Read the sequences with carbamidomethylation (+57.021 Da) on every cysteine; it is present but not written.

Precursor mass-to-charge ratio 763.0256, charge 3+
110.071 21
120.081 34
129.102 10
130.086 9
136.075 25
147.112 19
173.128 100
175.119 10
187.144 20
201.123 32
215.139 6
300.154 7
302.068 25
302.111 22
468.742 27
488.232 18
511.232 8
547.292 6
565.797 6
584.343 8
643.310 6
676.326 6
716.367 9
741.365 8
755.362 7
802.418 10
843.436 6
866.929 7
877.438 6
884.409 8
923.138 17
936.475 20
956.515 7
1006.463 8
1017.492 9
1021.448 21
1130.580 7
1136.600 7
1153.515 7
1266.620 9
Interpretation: RATGQEYAEFLHEFMCAVK, probability 90%
Formula: C101H151N27O30S2
Precursor error: -0.5 ppm
Share of listed intensity explained: 32%
Backbone bonds with an ion: 7 of 18
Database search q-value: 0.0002
Peaks accounted for: 147.112 -> y(1) | 755.362 -> y(6) | 884.409 -> y(7) | 1021.448 -> y(8) | 511.232 -> y(8) 2+ | 643.310 -> b(6) | 1006.463 -> b(9) | 1153.515 -> b(10) | 1266.620 -> b(11) | 129.102 -> y(1)-H2O | 130.086 -> y(1)-NH3 | 110.071 -> H immonium | 120.081 -> F immonium | 136.075 -> Y immonium

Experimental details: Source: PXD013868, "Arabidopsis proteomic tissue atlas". Species of origin: Arabidopsis thaliana. Sample conditions: strain: Columbia-0; genotype: wild type. Proteolytic enzyme: trypsin. MS2 spectra: HCD, acquired on Q Exactive HF.